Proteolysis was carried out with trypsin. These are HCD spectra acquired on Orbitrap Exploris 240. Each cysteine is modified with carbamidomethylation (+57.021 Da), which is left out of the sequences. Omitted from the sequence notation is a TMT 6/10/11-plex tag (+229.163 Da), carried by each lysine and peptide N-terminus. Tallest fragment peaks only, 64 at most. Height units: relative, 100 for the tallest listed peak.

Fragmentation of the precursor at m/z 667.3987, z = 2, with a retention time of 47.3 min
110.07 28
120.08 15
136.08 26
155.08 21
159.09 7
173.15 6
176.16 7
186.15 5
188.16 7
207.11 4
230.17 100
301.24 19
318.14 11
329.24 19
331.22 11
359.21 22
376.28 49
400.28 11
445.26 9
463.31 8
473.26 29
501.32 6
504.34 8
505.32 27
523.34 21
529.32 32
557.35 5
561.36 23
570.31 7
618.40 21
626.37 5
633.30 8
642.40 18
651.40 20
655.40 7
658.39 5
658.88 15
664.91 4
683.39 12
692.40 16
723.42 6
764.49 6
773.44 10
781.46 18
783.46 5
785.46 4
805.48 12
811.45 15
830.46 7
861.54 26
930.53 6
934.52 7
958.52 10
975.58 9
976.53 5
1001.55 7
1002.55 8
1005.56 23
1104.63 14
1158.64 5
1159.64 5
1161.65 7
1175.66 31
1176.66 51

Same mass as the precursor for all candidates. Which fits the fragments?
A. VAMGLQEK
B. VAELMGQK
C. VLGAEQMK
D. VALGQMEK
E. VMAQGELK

Candidate B. b and y ion matches: 7 for A, 14 for B, 4 for C, 7 for D and 5 for E.

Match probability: 99%
Peak labels:
- 230.17: tag ion
- 376.28: y1
- 529.32: b3
- 1005.56: y7
- 561.36: y3
- 301.24: a1
- 329.24: b1
- 642.40: b4
- 692.40: y4
- 658.88: precursor-NH3^2+
- 805.48: y5
- 400.28: b2
- 773.44: b5
- 958.52: b7
- 504.34: y2
- 830.46: b6
- 934.52: y6
- 501.32: a3
- 930.53: a7
- 658.39: precursor-H2O^2+